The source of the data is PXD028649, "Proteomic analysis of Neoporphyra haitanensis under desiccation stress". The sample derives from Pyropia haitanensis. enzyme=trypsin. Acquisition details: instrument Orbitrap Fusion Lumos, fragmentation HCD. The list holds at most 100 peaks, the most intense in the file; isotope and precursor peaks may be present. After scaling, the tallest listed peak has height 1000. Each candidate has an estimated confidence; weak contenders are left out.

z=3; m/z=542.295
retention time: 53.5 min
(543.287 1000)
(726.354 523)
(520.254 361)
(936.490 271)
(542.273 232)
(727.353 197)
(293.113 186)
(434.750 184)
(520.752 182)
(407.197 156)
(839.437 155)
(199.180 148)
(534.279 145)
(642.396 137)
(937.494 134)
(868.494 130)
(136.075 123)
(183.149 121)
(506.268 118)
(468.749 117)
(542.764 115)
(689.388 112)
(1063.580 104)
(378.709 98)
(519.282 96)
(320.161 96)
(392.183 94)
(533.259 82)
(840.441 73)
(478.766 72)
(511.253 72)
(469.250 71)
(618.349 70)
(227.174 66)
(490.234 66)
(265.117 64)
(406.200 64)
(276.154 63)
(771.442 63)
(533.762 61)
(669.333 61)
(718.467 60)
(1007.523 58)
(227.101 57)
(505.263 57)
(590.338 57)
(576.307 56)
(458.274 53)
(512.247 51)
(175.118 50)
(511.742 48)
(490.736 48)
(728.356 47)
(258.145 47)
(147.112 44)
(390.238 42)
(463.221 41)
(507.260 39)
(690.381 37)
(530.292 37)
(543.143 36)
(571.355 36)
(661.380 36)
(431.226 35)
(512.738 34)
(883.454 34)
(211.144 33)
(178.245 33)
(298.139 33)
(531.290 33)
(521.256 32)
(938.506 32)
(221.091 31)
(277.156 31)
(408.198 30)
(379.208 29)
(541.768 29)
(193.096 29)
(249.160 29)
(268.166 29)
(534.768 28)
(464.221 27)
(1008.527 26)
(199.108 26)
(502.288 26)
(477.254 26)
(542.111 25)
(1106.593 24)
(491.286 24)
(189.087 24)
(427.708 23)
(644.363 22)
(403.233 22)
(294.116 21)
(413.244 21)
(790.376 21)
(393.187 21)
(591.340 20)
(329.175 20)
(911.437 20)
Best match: LLYEVAPIGYVMEK
Chance of being right: 0.99
Next best: none found
PTMs: none; Chemical formula: C77H121N15O21S; Bond coverage: 12 of 13; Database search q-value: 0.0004; Precursor neutral mass: 1623.863 Da; Residues the ladder does not order: none
Explained peaks:
m/z 136.08: imm. Y
m/z 147.11: y1
m/z 199.18: a2
m/z 227.17: b2
m/z 258.15: y2-H2O
m/z 268.17: internal VAP
m/z 276.15: y2
m/z 320.16: internal GYV
m/z 390.24: b3
m/z 392.18: internal YEV
m/z 393.19: internal YEV isotope
m/z 406.20: internal LYE
m/z 407.20: y3
m/z 408.20: y3 isotope
m/z 463.22: internal YEVA
m/z 464.22: internal YEVA isotope
m/z 468.75: y8++
m/z 469.25: y8++ isotope
m/z 491.29: a4
m/z 506.27: y4
m/z 519.28: b4
m/z 618.35: b5
m/z 669.33: y5
m/z 689.39: b6
m/z 726.35: y6
m/z 727.35: y6 isotope
m/z 728.36: y6 2nd isotope
m/z 839.44: y7
m/z 840.44: y7 isotope
m/z 936.49: y8
m/z 937.49: y8 isotope
m/z 938.51: y8 2nd isotope
m/z 1007.52: y9
m/z 1008.53: y9 isotope
m/z 1106.59: y10